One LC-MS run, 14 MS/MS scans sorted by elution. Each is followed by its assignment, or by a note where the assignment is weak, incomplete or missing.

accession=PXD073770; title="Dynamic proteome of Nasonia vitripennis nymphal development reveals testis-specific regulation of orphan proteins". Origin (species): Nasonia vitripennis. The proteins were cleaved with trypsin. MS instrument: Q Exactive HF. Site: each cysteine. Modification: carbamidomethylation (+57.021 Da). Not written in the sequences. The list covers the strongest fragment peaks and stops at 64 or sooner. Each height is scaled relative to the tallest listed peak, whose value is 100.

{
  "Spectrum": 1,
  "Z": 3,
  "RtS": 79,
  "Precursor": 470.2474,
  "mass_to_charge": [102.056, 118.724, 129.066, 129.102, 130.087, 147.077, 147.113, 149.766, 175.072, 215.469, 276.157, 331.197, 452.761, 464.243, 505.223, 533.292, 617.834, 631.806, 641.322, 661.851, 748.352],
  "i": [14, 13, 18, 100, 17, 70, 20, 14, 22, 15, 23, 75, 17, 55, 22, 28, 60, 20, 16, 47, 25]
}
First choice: no reliable match

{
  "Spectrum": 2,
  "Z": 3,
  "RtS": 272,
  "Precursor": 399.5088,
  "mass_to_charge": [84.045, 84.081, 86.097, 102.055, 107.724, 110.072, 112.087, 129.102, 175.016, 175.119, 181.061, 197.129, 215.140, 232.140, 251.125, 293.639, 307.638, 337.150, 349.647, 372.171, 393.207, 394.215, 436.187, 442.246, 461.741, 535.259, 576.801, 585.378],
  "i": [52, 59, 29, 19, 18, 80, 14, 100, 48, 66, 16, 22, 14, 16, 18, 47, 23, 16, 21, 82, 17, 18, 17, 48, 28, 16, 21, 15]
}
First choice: none found

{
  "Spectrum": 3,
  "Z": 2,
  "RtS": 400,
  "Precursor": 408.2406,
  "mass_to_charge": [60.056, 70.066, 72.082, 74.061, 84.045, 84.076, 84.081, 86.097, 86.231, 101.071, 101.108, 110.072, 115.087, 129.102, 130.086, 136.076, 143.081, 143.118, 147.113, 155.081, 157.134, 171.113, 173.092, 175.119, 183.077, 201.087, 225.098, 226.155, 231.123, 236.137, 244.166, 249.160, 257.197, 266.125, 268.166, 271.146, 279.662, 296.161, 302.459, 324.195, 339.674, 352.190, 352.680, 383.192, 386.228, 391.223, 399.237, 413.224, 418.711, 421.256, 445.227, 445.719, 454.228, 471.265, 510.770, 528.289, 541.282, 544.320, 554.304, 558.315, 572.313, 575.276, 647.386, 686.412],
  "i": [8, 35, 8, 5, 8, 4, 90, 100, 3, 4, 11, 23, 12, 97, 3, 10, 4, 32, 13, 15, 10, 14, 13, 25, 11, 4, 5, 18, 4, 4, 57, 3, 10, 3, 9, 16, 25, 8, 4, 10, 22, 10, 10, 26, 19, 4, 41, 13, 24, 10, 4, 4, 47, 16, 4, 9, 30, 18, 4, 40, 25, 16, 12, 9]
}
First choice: unassigned

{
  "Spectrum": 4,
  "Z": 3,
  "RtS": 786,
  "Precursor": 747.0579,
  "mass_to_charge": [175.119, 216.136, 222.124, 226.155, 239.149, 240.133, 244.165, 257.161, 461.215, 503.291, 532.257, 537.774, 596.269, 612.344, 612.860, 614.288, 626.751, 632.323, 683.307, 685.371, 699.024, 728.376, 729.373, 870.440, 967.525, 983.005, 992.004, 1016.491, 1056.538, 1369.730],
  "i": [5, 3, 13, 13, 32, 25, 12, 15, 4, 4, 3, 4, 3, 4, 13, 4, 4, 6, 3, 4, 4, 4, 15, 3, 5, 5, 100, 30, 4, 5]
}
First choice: KQPSAAASEPKKPTADEGPTTK
Posterior probability: 0.60
Peaks accounted for: PK internal (226.155); b2-H2O+ (239.149); b2-NH3+ (240.133); b2+ (257.161); y5+ (503.291); b12++ (612.344); y6+ (632.323); y13++ (685.371); b9+ (870.440); y20-H2O++ (983.005); y20++ (992.004); y10+ (1016.491); y13+ (1369.730)

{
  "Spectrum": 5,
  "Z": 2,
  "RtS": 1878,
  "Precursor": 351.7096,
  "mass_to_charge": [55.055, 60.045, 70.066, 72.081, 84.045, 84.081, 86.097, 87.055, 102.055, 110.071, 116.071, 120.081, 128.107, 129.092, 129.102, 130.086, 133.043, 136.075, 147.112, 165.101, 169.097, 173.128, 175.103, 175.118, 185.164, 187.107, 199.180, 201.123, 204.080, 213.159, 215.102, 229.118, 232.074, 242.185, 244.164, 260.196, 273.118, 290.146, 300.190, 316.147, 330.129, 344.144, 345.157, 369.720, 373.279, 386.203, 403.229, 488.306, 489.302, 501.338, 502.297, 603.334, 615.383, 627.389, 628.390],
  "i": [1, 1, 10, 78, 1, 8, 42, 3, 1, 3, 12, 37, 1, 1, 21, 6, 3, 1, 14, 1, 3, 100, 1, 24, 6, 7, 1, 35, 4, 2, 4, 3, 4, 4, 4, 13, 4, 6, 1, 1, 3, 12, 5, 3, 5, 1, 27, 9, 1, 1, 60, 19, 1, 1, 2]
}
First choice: unidentified

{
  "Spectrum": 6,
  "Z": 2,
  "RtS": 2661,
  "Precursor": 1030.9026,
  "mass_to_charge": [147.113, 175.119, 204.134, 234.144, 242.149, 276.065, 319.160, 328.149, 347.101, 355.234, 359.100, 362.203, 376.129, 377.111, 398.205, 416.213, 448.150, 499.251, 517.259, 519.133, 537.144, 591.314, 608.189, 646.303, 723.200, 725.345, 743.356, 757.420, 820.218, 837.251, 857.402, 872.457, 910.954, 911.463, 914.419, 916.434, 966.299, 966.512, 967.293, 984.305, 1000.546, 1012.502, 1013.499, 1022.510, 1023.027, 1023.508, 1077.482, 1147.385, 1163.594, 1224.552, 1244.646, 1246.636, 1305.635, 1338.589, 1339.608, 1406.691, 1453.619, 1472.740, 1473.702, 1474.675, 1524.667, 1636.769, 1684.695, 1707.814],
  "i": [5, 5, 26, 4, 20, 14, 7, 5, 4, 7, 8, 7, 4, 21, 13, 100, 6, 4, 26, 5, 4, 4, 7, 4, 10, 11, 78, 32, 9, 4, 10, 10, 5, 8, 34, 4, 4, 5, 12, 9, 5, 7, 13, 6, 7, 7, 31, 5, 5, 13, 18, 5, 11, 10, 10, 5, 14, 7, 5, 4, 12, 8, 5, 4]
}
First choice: no peptide assigned
A peptide near this m/z would explain some peaks: LQLATEENYKDPANIQSK [z=2] - y1+ (147.113); y2+ (234.144); b2+ (242.149); b3+ (355.234); y3+ (362.203); y7+ (757.420); y9+ (1000.546); b11+ (1305.635); y12+ (1406.691); y15+ (1707.814)

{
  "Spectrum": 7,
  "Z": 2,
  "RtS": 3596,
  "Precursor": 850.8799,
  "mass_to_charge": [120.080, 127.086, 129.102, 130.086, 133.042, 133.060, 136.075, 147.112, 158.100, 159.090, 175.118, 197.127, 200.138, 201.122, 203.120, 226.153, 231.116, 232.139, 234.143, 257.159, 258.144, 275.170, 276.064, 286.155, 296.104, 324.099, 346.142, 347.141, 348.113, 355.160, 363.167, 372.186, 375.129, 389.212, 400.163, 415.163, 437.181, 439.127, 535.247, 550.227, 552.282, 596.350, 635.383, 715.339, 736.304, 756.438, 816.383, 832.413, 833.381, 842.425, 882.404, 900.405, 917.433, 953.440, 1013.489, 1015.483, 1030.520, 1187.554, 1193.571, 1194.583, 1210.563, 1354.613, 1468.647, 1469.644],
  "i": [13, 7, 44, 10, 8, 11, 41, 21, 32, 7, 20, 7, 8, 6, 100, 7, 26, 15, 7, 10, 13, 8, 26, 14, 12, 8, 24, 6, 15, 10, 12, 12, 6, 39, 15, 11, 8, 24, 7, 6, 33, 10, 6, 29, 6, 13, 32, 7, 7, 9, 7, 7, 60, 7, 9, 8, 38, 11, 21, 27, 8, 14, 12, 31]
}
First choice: unknown
A peptide near this m/z would explain some peaks: MVDCYLTTYYNQK [z=2] - y1+ (147.112); b2+ (231.116); y2+ (275.170); b3+ (346.142); y3+ (389.212); y5+ (715.339); y6+ (816.383); y7+ (917.433); y8+ (1030.520); y11+ (1468.647)

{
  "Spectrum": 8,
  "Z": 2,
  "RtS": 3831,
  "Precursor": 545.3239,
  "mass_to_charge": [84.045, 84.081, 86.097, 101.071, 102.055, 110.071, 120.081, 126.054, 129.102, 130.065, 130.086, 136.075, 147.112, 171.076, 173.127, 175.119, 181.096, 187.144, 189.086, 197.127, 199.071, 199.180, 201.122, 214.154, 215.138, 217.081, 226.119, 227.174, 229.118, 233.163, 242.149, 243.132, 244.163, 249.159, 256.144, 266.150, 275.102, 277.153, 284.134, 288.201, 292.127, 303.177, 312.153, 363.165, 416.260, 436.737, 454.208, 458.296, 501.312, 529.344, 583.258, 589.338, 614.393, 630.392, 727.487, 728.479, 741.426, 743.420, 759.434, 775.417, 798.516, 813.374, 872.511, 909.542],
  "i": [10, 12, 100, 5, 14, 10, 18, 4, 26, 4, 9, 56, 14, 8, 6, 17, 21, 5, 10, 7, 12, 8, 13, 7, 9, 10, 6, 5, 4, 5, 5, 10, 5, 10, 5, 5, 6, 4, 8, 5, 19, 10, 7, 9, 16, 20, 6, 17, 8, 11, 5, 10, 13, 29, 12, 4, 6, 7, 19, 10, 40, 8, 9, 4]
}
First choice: unidentified

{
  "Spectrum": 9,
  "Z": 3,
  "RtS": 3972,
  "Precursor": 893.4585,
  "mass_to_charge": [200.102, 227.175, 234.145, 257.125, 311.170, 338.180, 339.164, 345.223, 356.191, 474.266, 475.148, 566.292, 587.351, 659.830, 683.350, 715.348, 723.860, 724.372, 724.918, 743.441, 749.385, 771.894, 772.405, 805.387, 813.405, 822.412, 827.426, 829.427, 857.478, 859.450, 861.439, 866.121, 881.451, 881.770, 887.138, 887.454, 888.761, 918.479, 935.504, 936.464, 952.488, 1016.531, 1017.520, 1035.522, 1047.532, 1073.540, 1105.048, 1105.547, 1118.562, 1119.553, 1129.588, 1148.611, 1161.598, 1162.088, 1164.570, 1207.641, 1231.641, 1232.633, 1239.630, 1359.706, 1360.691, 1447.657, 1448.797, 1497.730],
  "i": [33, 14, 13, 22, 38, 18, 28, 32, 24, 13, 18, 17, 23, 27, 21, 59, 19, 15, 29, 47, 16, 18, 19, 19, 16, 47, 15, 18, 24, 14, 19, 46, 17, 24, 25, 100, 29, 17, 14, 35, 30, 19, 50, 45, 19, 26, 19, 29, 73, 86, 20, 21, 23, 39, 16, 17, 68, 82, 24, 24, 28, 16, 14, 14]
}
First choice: unidentified

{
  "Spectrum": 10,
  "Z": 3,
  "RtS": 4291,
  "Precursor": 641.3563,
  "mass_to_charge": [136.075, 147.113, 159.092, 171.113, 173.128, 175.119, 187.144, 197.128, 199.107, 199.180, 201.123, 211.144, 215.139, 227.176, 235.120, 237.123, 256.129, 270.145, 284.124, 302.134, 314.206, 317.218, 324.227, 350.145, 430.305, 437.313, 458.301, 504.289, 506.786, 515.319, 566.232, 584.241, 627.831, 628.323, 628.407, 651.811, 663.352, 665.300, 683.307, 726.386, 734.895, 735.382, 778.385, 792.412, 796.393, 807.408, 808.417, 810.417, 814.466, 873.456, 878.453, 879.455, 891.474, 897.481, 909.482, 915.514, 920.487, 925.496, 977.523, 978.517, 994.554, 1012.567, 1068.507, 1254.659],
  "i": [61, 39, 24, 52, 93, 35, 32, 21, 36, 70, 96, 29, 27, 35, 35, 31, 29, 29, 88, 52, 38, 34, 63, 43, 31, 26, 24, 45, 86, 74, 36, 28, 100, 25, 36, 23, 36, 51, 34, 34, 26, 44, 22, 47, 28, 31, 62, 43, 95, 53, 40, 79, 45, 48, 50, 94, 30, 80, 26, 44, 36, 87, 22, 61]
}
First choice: unassigned
A peptide near this m/z would explain some peaks: ILPHDFSVPTGELGPTLK [z=3] - y1+ (147.113); b2+ (227.176); b3+ (324.227); y4+ (458.301); y5+ (515.319); y6+ (628.407); b7+ (810.417); y8+ (814.466); b8+ (909.482); y9+ (915.514); y10+ (1012.567)

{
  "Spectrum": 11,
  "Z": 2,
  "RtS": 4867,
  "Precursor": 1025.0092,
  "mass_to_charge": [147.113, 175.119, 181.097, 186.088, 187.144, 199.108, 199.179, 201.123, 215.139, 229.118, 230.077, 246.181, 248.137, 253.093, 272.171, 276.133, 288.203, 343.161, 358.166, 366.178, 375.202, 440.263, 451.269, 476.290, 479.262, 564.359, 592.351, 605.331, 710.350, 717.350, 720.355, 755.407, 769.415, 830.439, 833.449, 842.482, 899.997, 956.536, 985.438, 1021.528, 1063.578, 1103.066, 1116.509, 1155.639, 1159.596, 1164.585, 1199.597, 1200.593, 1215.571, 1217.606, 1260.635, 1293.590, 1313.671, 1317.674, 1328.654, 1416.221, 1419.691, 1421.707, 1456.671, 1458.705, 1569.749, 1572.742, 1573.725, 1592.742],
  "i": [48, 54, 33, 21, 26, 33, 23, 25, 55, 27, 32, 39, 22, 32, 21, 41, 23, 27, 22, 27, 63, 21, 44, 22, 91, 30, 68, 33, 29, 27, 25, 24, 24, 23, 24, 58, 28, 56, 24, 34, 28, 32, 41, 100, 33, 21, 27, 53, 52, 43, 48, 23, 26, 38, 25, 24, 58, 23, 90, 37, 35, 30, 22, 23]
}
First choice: LIDHIYDDMVIDEMVVK as its M+1 isotope
Posterior probability: 0.90
Mods: none
Chemical formula: C91H146N20O29S2
Peaks accounted for: y1+ (147.113); a2+ (199.179); y2+ (246.181); IDH internal (366.178); a4+ (451.269); y4+ (476.290); b4+ (479.262); b5+ (592.351); y5+ (605.331); y6+ (720.355); b6+ (755.407); y7+ (833.449); b9+ (1116.509); b10+ (1215.571); y11+ (1293.590); b11+ (1328.654); y12+ (1456.671); y13+ (1569.749); b13+ (1572.742)

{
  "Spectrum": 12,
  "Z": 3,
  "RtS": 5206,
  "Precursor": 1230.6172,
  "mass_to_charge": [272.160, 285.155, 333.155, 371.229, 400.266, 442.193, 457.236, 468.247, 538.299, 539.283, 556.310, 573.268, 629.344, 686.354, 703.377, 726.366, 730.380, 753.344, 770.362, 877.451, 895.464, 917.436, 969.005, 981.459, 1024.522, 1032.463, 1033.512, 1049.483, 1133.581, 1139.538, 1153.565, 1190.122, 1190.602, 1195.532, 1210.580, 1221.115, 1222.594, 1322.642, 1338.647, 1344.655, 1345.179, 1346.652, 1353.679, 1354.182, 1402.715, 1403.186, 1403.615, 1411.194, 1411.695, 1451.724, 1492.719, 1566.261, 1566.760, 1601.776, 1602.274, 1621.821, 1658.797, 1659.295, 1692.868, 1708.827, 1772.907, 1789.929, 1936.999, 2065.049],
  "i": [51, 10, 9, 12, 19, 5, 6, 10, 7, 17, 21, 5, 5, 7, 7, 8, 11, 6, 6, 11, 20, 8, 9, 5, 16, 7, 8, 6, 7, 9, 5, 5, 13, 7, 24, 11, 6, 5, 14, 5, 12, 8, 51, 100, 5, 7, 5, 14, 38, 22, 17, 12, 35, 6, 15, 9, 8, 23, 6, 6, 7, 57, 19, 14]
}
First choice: no peptide assigned
A peptide near this m/z would explain some peaks: SAIVNAFYDPTENSIQFPAGILQGEFFTNDRPK [z=3] - b3+ (272.160); b4+ (371.229); y3+ (400.266); b6+ (556.310); b7+ (703.377); y6+ (730.380); y7+ (877.451); y8+ (1024.522); y9+ (1153.565); y10+ (1210.580); y11+ (1338.647); y12+ (1451.724); y15+ (1692.868); y16+ (1789.929); y17+ (1936.999); y18+ (2065.049)

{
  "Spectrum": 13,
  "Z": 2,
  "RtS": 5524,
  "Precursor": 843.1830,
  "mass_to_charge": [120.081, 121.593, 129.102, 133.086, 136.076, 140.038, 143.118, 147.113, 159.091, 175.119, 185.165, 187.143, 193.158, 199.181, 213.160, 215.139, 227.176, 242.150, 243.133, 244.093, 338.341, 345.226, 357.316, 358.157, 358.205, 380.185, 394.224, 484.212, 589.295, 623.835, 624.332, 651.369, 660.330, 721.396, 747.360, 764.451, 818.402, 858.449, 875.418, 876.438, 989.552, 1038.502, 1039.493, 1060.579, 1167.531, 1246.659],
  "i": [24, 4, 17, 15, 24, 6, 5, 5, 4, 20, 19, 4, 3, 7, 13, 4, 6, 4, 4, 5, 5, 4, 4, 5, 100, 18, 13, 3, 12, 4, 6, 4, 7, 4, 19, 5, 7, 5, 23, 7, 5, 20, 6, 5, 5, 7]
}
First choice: no confident match

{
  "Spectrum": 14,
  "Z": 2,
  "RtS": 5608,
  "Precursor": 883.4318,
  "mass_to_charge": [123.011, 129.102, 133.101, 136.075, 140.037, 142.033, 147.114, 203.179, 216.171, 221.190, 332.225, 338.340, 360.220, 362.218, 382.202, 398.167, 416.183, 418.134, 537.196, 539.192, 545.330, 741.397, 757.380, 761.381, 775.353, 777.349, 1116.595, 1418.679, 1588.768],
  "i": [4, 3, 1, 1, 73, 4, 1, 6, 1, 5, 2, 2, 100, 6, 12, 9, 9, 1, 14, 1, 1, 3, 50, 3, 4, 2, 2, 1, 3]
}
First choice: no peptide assigned